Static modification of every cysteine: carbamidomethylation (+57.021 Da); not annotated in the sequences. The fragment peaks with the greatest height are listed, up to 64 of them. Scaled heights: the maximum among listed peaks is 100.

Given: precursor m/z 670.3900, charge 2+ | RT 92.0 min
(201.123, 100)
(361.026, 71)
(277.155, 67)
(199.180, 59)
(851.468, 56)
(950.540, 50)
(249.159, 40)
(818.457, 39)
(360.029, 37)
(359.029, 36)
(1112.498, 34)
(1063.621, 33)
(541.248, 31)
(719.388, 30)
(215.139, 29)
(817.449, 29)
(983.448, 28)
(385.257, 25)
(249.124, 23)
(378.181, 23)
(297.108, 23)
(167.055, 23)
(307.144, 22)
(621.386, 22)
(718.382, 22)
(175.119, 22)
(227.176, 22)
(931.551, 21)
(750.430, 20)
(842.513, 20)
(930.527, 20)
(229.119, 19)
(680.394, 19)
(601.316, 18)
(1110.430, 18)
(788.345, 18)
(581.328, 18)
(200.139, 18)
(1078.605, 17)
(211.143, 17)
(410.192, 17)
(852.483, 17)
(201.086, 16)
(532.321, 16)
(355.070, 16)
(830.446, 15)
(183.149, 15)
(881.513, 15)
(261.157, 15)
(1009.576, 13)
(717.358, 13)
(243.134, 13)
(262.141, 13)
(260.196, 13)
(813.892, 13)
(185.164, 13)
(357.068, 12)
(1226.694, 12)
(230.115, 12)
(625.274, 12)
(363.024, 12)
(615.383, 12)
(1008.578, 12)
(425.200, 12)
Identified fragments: 175.119 = y1 | 385.257 = y3 | 621.386 = y5 | 750.430 = y6 | 851.468 = y7 | 950.540 = y8 | 1063.621 = y9 | 532.321 = y9^2 | 1226.694 = y10 | 277.155 = b2 | 719.388 = b6 | 249.159 = a2
Peptide matches: {"IYIVTEHVPIR": "almost certain"}
Modifications: none | Molecular formula: C63H102N16O16 | Intensity explained: 25% | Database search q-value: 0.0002 | Source protein: Succinyl-CoA ligase alpha subunit (sucD1, O67729) | Taxon: Aquifex aeolicus | Neutral mass: 1338.765 Da | Peptide ends: one end was not made by the enzyme

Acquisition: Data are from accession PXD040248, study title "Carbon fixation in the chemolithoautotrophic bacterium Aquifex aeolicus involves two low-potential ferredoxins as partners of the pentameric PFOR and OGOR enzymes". Sample: Aquifex aeolicus. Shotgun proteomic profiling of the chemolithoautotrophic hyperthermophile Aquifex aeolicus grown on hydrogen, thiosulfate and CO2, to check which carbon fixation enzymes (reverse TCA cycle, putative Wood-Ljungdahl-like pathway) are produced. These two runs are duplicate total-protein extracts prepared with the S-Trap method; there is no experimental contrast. Recorded for this sample: strain: VF5; material: cells; medium: SME mineral medium with thiosulfate under H2/CO2; time: late exponential phase; extract: total protein extract (5% SDS), S-Trap digestion. For digestion, trypsin was used. The instrument in this experiment was Q Exactive; ions were fragmented by HCD.